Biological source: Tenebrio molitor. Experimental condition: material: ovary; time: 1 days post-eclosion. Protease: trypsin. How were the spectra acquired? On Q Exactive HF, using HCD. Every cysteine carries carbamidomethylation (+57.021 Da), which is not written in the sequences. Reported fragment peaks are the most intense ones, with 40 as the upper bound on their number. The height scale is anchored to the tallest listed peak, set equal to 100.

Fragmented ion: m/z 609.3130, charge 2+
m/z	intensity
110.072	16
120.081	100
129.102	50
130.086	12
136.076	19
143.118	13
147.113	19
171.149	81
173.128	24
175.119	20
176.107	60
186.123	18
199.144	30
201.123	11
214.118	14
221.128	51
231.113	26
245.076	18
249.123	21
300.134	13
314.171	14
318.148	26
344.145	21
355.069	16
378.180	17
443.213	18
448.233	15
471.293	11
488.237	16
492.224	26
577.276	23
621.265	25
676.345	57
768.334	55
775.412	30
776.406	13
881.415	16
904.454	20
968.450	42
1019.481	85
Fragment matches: 171.149 = a2+ | 175.119 = y1+ | 199.144 = b2+ | 314.171 = b3+ | 344.145 = int. VDE | 443.213 = b4+ | 448.233 = y3+ | 577.276 = y4+ | 676.345 = y5+ | 775.412 = y6+ | 904.454 = y7+ | 1019.481 = y8+
ID: VVDEVVELCR [0.99]
Calculated mass: 1216.6122 Da
Intensity explained: 36%
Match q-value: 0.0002
Organism: Tenebrio molitor
Order taken from the database: L8-C9